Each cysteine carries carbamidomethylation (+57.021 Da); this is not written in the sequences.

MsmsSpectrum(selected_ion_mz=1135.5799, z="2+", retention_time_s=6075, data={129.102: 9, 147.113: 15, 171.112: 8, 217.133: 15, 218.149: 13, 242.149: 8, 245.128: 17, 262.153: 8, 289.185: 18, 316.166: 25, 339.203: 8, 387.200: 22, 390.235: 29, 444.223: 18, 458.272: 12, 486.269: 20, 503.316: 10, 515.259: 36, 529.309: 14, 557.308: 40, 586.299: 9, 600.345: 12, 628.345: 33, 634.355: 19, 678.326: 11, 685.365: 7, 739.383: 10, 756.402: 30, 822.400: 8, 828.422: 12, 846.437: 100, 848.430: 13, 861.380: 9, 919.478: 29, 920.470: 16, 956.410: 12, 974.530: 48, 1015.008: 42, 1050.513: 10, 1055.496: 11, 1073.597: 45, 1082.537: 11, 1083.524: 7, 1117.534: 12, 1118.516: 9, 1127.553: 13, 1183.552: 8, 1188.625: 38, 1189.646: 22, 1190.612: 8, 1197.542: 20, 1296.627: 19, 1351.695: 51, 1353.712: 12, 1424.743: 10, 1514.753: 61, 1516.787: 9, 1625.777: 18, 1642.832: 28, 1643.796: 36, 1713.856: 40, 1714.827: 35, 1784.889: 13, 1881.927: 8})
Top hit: LGAPFAAQYYDVKPDMITAAK
Confidence: near certain
Calculated mass: 2269.1453 Da | Intensity explained: 79% | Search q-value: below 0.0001 | Measured neutral mass: 2269.145 Da | Order taken from the database: L1-G2, P14-D15
Marked peaks:
mz,ion
129.102,y1-H2O
147.113,y1
171.112,b2
217.133,int. PF-CO
218.149,y2
242.149,b3
245.128,int. PF
289.185,y3
316.166,int. APF
339.203,b4
387.200,int. APFA
390.235,y4
458.272,a5
486.269,b5
503.316,y5
515.259,int. PFAAQ
529.309,a6
557.308,b6
586.299,y11-NH3(2+)
600.345,a7
628.345,b7
634.355,y6
678.326,int. PFAAQY
739.383,b8-NH3
756.402,b8
828.422,y8-H2O
846.437,y8
848.430,y15-H2O(2+)
919.478,b9
974.530,y9
1015.008,y18(2+)
1050.513,y19(2+)
1073.597,y10
1082.537,b10
1188.625,y11
1197.542,b11
1296.627,b12
1351.695,y12
1514.753,y13
1625.777,y14-NH3
1642.832,y14
1713.856,y15
1784.889,y16

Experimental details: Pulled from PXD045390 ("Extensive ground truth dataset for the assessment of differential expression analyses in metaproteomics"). Proteins were digested with trypsin. Spectra from Orbitrap Exploris 480, fragmentation method HCD.